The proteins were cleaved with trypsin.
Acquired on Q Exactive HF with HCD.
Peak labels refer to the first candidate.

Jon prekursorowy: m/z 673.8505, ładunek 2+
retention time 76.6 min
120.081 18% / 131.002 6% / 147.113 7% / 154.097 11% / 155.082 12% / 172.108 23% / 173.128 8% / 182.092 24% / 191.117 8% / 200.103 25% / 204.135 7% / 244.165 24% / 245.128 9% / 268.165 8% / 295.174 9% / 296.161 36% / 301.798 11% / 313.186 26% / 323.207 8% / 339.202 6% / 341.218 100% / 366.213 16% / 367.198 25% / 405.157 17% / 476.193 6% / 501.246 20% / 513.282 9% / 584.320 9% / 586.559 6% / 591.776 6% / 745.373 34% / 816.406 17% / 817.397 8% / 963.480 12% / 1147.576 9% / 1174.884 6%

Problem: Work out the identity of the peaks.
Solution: {"y_1": 147.113, "y_2": 244.165, "y_3": 341.218, "y_4": 501.246, "y_6": 745.373, "y_7": 816.406, "y_8": 963.480, "b_2": 200.103, "b_3": 313.186, "y_3-H2O": 323.207, "b_2-H2O": 182.092, "b_3-H2O": 295.174, "b_3-NH3": 296.161, "b_4-H2O": 366.213, "b_4-NH3": 367.198, "b_5-H2O": 513.282, "b_6-H2O": 584.320, "a_2": 172.108, "internal-PF": 245.128, "internal-PFC[Carbamidomethyl]": 405.157, "internal-APFC[Carbamidomethyl]": 476.193, "imm F": 120.081}

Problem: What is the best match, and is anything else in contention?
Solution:
- QALAFAPFC[Carbamidomethyl]PPK, very strong, 99%

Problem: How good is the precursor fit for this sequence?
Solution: We calculate m/z 673.8499, so the error is +0.9 ppm.

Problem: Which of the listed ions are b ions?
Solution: b2 and b3.

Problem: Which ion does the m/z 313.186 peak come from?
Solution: Peak at m/z 313.186, assigned b_3: the first 3 residues (QAL), charge 1+.